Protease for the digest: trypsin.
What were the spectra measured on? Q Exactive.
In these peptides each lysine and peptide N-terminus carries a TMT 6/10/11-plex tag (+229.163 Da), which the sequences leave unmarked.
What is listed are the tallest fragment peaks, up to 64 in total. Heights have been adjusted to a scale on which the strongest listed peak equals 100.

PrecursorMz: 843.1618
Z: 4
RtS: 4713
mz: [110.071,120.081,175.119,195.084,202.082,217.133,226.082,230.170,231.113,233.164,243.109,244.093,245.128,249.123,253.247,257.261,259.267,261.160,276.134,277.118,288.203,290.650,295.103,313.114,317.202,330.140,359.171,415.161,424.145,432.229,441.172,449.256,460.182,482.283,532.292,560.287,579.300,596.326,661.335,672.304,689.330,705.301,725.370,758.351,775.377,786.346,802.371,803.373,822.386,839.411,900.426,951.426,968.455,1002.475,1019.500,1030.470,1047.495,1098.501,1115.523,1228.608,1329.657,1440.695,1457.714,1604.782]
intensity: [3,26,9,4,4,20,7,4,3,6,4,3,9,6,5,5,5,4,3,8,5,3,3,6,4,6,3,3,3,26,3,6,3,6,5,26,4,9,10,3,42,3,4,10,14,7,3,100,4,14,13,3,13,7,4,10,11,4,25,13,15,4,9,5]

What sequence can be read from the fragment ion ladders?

Precursor m/z = 843.1618, charge = 4+, neutral mass = 3368.618 Da.

y-ion series, C-terminus onward, starting at 19.018 (water plus a proton):
y1 175.119: +156.101 = R
y2 288.203: +113.084 = L/I
y4 482.283: +194.080 = possibly G + H (order not shown)
y5 596.326: +114.043 = N
y6 725.370: +129.044 = E
y7 839.411: +114.041 = N
y8 968.455: +129.044 = E
y9 1115.523: +147.068 = F
y10 1228.608: +113.085 = L/I
y11 1329.657: +101.049 = T
y12 1457.714: +128.057 = Q
y13 1604.782: +147.068 = F
Between the last y ion and the whole peptide (MH+): 1764.84 = residues not identified by this step

b ions: N-terminus first, starting mass one proton (1.007):
b1 317.202: +316.195 = S with the terminal +229.16
b2 432.229: +115.027 = D
b3 560.287: +128.058 = Q
b4 689.330: +129.043 = E
b5 803.373: +114.043 = N
b6 900.426: +97.053 = P
b7 1047.495: +147.069 = F

Between the cleavages of b 1047.495 and y 1604.782, by the precursor mass: 718.36 = residues not identified by this step

The steps fix SDQENPF(718.36 Da)FQTLFENEN(194.080 Da)LR, where a mass stands for residues that they leave open. Read L as L or I.

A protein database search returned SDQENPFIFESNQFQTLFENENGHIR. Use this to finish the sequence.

The gap of 718.36 is IFESNQ, calculated 718.329.
The gap of 194.080 is GH, calculated 194.080.
Its calculated mass is 3368.590 Da, and the precursor gives 3368.618.

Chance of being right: 0.90
What each peak is:
110.071  imm. H
120.081  imm. F
175.119  y1
202.082  internal SN
217.133  internal PF-CO
230.170  whole tag
233.164  internal FI-CO
243.109  internal NQ
244.093  internal DQ
245.128  internal PF
249.123  internal FE-CO
261.160  internal FI
276.134  internal QF
277.118  internal FE
288.203  y2
317.202  b1
330.140  internal SNQ
359.171  internal NPF
432.229  b2
482.283  y4
532.292  a3
560.287  b3
579.300  y5-NH3
596.326  y5
661.335  a4
672.304  b4-NH3
689.330  b4
725.370  y6
775.377  a5
786.346  b5-NH3
803.373  b5
822.386  y7-NH3
839.411  y7
900.426  b6
951.426  y8-NH3
968.455  y8
1019.500  a7
1030.470  b7-NH3
1047.495  b7
1098.501  y9-NH3
1115.523  y9
1228.608  y10
1329.657  y11
1440.695  y12-NH3
1457.714  y12
1604.782  y13